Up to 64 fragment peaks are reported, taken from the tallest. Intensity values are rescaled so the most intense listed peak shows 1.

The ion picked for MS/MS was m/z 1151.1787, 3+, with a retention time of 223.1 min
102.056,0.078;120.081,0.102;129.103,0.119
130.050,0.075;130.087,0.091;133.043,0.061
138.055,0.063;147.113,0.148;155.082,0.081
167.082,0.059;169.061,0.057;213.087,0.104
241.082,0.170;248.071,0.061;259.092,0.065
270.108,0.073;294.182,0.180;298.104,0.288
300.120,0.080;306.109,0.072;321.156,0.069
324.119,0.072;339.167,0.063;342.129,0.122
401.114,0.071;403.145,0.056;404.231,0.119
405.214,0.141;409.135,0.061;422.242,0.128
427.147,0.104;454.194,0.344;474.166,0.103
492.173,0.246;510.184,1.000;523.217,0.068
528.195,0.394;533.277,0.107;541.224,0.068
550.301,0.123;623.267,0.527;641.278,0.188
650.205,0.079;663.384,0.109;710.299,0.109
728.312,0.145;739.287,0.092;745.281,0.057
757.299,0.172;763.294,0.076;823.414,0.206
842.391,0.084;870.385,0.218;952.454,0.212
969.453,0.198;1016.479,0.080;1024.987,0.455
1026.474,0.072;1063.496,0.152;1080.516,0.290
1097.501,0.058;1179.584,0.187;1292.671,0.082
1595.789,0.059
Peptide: (-17.03)-QGEETLSC(+57.02)SEEGLPGPSDSSELVQEC(+57.02)LQQFK (0.99)
Error: +1.8 ppm
Matched intensity: 76%
Bonds covered: 18 of 30
From protein: Hexokinase-3 (HK3, P52790)
Taxon: Homo sapiens
Measured neutral mass: 3450.514 Da
Order not shown by the fragments: Q1-G2, C8-L13, P14-D18, S19-E21
Fragment annotation: immonium E (102.06) | immonium F (120.08) | y(1)-H2O (129.10) | y(1)-NH3 (130.09) | immonium C(cam) (133.04) | y(1) (147.11) | internal-PG (155.08) | b(2) (169.06) | internal-EE-H2O (241.08) | internal-SC(+57.02) (248.07) | internal-EE (259.09) | a(3) (270.11) | y(2) (294.18) | b(3) (298.10) | internal-PSD (300.12) | internal-PGPS (339.17) | internal-SEEG (403.15) | y(3)-H2O (404.23) | y(3)-NH3 (405.21) | b(4)-H2O (409.14) | y(3) (422.24) | b(4) (427.15) | internal-PGPSD (454.19) | b(5)-H2O (510.18) | b(5) (528.20) | y(4)-NH3 (533.28) | internal-PGPSDS (541.22) | y(4) (550.30) | b(6)-H2O (623.27) | b(6) (641.28) | y(5) (663.38) | b(7)-H2O (710.30) | b(7) (728.31) | y(6) (823.41) | y(7) (952.45) | y(18)-NH3²⁺ (1016.48) | y(18)²⁺ (1024.99) | y(8)-NH3 (1063.50) | y(8) (1080.52) | y(9) (1179.58) | y(10) (1292.67) | y(13) (1595.79)

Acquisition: The sample material stems from Homo sapiens. Sample details: material: peripheral blood mononuclear cells; treatment: untreated control; extract: cytoplasmic proteins; method: LC-MS/MS, Q Exactive. Digestion: trypsin. Fragmentation technique: HCD.